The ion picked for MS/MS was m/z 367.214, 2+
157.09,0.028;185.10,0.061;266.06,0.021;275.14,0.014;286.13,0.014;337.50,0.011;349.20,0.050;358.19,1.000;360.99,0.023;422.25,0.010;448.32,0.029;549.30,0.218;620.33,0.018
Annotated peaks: {"y4": 448.32, "y5 +T": 549.30, "y6 +A": 620.33, "b2 +LA": 185.10, "b3 +T": 286.13, "y5-H2O++": 266.06, "precursor-H2O++": 358.19}
Call: LATSSVR
P(correct): 99%
Alternative assignments: none found
Elemental formula: C30H56N10O11
Intensity explained: 91%
Protein match: 5-methyltetrahydropteroyltriglutamate--homocysteine methyltransferase (metE, A6QE38)
Location: 616-622
Order not fixed by the main ion series: S4-R7

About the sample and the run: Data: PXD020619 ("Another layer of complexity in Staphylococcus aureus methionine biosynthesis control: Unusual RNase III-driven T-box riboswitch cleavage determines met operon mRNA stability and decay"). This sample is of Staphylococcus aureus subsp. aureus str. Newman origin. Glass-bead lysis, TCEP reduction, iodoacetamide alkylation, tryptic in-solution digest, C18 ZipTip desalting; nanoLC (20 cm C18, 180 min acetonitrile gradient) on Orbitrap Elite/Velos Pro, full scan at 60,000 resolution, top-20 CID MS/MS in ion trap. Cleaved with trypsin. Fragmentation mode: CID. Expect fragment mass errors of up to 0.5 m/z.